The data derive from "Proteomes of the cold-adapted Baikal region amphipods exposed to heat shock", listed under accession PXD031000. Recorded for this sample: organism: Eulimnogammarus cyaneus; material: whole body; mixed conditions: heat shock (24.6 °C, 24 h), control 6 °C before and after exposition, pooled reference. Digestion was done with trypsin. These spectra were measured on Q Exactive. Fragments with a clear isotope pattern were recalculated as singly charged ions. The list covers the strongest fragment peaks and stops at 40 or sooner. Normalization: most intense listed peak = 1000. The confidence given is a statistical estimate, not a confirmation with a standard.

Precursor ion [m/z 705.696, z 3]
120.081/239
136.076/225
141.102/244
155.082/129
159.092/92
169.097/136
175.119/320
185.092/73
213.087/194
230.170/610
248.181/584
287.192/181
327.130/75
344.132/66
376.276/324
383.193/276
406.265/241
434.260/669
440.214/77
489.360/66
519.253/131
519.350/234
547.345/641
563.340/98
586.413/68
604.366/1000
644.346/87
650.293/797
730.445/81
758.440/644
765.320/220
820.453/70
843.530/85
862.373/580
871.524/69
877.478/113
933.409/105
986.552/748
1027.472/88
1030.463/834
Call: (+229.16)-GFIGPGIDVPAPDMGTGER
Confidence in the match: 99%
Close rivals: -
Theoretical neutral mass: 2114.0669 Da
Cleavages seen: 14 of 18
Neutral mass: 2114.066 Da
Stretches of unproven order: P5-G6, G15-E18
Peaks accounted for:
120.081/239 [Imm-F]
136.076/225 [none]
141.102/244 [internal PA-CO]
155.082/129 [internal GP]
159.092/92 [none]
169.097/136 [internal PA]
175.119/320 [y1]
185.092/73 [internal PD-CO]
213.087/194 [internal PD]
230.170/610 [tag ion]
248.181/584 [none]
287.192/181 [b1]
327.130/75 [none]
344.132/66 [none]
376.276/324 [none]
383.193/276 [internal PGID]
406.265/241 [a2]
434.260/669 [b2]
440.214/77 [none]
489.360/66 [none]
519.253/131 [y5]
519.350/234 [a3]
547.345/641 [b3]
563.340/98 [none]
586.413/68 [none]
604.366/1000 [b4]
644.346/87 [none]
650.293/797 [y6]
730.445/81 [a6]
758.440/644 [b6]
765.320/220 [y7]
820.453/70 [none]
843.530/85 [a7]
862.373/580 [y8]
871.524/69 [b7]
877.478/113 [none]
933.409/105 [y9]
986.552/748 [b8]
1027.472/88 [none]
1030.463/834 [y10]